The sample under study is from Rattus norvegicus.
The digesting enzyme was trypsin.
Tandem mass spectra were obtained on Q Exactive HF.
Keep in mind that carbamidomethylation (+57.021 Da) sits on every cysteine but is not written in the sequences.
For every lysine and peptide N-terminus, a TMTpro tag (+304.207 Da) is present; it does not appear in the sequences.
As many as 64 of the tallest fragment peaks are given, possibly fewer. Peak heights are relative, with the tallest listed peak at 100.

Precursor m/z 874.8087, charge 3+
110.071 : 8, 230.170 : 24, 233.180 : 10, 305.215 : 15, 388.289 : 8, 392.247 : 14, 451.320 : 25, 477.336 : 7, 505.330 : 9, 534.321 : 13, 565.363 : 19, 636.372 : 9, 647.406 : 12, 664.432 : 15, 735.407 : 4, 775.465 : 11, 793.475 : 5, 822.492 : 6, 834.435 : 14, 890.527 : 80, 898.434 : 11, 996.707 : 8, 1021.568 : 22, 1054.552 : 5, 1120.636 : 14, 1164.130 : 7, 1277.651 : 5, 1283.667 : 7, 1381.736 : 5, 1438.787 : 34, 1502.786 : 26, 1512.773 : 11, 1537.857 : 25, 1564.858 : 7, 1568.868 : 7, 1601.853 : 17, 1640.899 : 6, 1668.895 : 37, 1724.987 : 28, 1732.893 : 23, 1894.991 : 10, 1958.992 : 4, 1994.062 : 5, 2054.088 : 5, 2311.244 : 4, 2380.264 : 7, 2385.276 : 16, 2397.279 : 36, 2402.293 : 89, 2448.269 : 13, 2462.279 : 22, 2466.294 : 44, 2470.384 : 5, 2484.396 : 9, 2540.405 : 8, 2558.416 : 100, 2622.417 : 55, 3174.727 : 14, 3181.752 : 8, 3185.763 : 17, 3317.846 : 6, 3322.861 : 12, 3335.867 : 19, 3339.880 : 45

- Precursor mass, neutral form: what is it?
  Taking the proton mass 1.00728 off the m/z and then multiplying by 3 gives 2621.404 Da.

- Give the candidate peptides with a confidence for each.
  SIMM[+15.9949]DGKDVMPEVNK - 95%

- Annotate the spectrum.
  y5	890.53
precursor	2622.42
b10-CH4SO	1668.90
b8-CH4SO	1438.79
y10	1724.99
b8	1502.79
b9-CH4SO	1537.86
y1	451.32
b10	1732.89
y6	1021.57
y2	565.36
b9	1601.85
y3	664.43
intact tag	305.22
b1	392.25
y7	1120.64
b5-CH4SO	834.44
y3-NH3	647.41
b5	898.43
y4-H2O	775.47
b12-CH4SO	1894.99
b3	636.37
b2	505.33
a2	477.34
b13-CH4SO	1994.06
y4	793.48
y13-CH4SO	2054.09
b12	1958.99

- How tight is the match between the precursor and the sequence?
  theoretical_mz=874.8089; error=-0.2 ppm.

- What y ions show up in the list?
  y1, y2, y3, y4, y5, y6, y7 and y10.

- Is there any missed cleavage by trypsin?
  No cut occurred after K7, so the count is 1.

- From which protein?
  Glucose-6-phosphate isomerase (Gpi, Q6P6V0), residues 110 to 124.